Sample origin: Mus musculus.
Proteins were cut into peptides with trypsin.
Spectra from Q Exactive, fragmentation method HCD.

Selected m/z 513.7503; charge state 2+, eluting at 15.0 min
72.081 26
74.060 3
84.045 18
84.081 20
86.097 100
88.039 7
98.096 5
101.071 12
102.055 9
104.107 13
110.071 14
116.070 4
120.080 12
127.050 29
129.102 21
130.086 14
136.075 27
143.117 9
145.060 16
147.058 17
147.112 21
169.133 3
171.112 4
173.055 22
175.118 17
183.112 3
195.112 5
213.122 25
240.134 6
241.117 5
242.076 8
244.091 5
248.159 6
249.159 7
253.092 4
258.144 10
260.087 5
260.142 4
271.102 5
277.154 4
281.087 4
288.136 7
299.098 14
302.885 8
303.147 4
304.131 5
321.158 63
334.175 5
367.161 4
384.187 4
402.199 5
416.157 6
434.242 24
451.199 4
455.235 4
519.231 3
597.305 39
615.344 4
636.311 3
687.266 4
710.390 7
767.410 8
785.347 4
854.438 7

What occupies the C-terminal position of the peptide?
Lysine (K).

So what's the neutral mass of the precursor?
It is 1025.486 Da, since (m/z − 1.00728) × 2 gives that value.

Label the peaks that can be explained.
147.112 -> y(1)+; 321.158 -> y(2)+; 434.242 -> y(3)+; 597.305 -> y(4)+; 710.390 -> y(5)+; 767.410 -> y(6)+; 854.438 -> y(7)+; 173.055 -> b(2)+; 260.087 -> b(3)+; 129.102 -> y(1)-H2O+; 130.086 -> y(1)-NH3+; 303.147 -> y(2)-H2O+; 304.131 -> y(2)-NH3+; 242.076 -> b(3)-H2O+; 299.098 -> b(4)-H2O+; 145.060 -> a(2)+; 143.117 -> int. GL-CO; 171.112 -> int. GL; 240.134 -> int. SGL-H2O; 249.159 -> int. LY-CO; 258.144 -> int. SGL; 260.142 -> int. LC[+71.0371]-CO; 277.154 -> int. LY; 288.136 -> int. LC[+71.0371]; 334.175 -> int. GLY; 451.199 -> int. YLC[+71.0371]; 84.081 -> imm. K-NH3; 86.097 -> imm. L/I; 88.039 -> imm. D; 136.075 -> imm. Y

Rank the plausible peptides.
* GDSGLYLC[+71.0371]K: probable

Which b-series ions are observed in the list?
b2 and b3.